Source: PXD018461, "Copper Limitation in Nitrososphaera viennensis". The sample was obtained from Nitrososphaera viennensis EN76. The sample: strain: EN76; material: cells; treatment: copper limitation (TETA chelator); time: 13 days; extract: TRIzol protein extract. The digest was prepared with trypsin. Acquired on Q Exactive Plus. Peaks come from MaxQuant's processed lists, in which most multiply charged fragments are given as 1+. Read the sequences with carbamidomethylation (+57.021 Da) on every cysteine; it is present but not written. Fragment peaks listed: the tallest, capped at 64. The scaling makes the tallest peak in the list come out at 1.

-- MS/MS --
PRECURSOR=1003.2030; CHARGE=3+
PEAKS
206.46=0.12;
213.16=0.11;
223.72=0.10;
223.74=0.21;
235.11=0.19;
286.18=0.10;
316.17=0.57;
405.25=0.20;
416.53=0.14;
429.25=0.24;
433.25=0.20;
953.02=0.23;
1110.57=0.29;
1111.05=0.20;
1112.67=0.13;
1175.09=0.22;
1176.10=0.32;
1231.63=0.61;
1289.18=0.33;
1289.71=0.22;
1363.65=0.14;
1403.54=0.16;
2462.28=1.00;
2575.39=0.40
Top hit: FSVVLLESLDYLYEQTGIRAPFYRK 0.90
Mods: none
Formula: C142H215N33O39
Precursor error: +0.6 ppm
Bonds covered: 6 of 24
Taxon: Nitrososphaera viennensis
Precursor neutral mass: 3006.587 Da
Explained peaks: {"2462.28": "y20", "1231.63": "y20²⁺", "316.17": "b3-H2O", "2575.39": "y21", "1110.57": "y18²⁺", "953.02": "y15²⁺", "1175.09": "y19²⁺", "405.25": "a4", "433.25": "b4", "235.11": "b2", "213.16": "VL internal", "286.18": "SVV internal"}